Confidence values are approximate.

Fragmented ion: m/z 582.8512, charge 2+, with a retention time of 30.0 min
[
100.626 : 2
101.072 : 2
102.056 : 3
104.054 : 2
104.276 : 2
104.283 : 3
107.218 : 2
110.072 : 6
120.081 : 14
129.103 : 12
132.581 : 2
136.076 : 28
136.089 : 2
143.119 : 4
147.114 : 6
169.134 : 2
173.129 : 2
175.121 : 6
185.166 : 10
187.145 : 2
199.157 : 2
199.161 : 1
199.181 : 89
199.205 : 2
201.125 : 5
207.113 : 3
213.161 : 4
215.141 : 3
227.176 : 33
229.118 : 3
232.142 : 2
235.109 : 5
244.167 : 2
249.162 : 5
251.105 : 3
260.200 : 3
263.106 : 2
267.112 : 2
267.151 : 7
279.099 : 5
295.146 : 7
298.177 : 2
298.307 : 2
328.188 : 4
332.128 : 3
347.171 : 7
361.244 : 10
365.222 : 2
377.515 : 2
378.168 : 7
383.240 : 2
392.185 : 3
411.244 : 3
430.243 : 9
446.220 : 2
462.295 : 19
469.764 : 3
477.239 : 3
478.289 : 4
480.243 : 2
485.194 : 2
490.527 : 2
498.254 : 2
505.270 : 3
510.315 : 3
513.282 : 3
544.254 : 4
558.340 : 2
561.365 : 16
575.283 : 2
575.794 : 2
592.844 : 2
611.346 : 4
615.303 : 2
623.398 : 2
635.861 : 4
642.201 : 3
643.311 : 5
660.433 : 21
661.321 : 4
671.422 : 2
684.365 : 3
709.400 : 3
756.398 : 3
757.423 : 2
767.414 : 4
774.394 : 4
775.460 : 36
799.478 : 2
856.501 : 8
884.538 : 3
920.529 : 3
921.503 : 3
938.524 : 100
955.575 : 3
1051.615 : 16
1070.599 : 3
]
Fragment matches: y1 (147.114), y2 (260.200), y3 (361.244), y4 (462.295), y5 (561.365), y6 (660.433), y7 (775.460), y8 (938.524), y8++ (469.764), y9 (1051.615), b2 (227.176), b4 (505.270), y1-H2O (129.103), y8-NH3 (921.503), a2 (199.181), int VT-CO (173.129), int TL-CO (187.145), int VT (201.125), int TL (215.141), int YD-CO (251.105), int YD (279.099), int YDV (378.168), int LYD (392.185), int YDVV (477.239), imm Y (136.076)
Likeliest peptide: LLYDVVTTLK, probability 0.99
Elemental formula: C55H93N11O16; Theoretical neutral mass: 1163.6802 Da; Precursor error: +6.6 ppm; Cleavages seen: 9 of 9; Species: Acididesulfobacillus acetoxydans; Measured neutral mass: 1163.688 Da
Likely also present: VLDFSLDVGQIKPSAR, 3+, precursor 582.33. Ions: y1 (175.121), b2 (213.161), b3 (328.188), y4 (430.243), y5 (558.340), y6 (671.422), y7 (799.478), y8 (856.501), y9 (955.575), y10 (1070.599)

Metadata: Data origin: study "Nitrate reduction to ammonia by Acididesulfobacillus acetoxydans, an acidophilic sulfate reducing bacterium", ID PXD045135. Origin (species): Acididesulfobacillus acetoxydans. Sample details: strain: DSM 29876; material: cells; medium: anoxic basal medium with glycerol and yeast extract; time: mid-exponential phase; treatment: nitrate as electron acceptor (20 mM nitrate). Proteins were proteolysed with trypsin. Fragmentation was carried out by HCD, with Orbitrap Exploris 480 as the instrument.